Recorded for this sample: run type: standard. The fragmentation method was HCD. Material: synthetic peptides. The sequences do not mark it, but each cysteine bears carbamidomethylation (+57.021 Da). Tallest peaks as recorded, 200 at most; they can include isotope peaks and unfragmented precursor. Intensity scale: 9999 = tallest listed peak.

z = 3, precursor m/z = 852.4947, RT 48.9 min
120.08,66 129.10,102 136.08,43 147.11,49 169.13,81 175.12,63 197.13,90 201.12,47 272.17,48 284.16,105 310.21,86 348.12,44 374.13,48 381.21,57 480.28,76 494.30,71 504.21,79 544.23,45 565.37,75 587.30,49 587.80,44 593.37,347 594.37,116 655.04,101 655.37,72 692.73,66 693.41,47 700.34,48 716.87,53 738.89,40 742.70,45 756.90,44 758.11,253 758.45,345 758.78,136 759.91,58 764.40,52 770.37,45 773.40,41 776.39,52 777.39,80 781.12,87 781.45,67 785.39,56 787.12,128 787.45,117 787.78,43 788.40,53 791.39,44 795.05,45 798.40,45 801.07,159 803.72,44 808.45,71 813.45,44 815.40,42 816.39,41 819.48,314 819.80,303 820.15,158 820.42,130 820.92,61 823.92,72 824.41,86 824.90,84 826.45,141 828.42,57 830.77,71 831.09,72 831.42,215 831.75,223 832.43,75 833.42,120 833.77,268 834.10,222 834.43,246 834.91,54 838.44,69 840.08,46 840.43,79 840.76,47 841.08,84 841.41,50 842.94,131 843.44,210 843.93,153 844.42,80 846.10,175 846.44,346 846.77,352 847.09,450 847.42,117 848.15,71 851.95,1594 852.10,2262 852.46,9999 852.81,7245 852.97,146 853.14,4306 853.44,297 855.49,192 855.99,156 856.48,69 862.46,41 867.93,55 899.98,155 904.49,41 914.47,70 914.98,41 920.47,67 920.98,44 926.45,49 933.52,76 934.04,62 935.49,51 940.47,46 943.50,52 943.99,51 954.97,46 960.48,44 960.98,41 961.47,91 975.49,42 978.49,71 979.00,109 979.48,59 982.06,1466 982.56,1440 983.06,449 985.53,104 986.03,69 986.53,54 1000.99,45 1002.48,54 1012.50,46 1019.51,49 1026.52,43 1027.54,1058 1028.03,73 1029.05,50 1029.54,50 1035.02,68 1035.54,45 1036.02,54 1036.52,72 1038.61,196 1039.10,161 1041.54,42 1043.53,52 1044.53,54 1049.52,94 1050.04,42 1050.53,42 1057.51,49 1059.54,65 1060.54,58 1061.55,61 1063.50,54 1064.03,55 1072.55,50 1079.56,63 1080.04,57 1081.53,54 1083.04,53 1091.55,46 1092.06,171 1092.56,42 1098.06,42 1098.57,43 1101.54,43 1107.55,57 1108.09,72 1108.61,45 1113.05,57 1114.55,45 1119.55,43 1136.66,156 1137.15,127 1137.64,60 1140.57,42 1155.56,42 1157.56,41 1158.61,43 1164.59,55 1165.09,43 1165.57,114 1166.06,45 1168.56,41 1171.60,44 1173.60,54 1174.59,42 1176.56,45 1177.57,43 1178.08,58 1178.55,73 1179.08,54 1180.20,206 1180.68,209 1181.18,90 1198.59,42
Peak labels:
175.12  y1
855.49  y16++
982.06  y19++
1038.61  y20++
1136.66  y22++
758.11  y22+++
1180.20  y23++
787.12  y23+++
197.13  b2
284.16  b3
381.21  b4
480.28  b5
593.37  b6
933.52  b10
169.13  a2
565.37  a6
310.21  int. PVL
494.30  int. PSPVL
136.08  imm Y
594.37  b6 M+1
758.45  y22+++ M+1
787.45  y23+++ M+1
787.78  y23+++ M+2
855.99  y16++ M+1
982.56  y19++ M+1
983.06  y19++ M+2
1039.10  y20++ M+1
1137.15  y22++ M+1
1137.64  y22++ M+2
Best match: VPSPVLPGVSSPAYPIPALRTAPLR
Assignment confidence: 90%
Modified residues: none
Explained intensity: 15%
Stretches of unproven order: V1-P2, P7-V9, S11-L24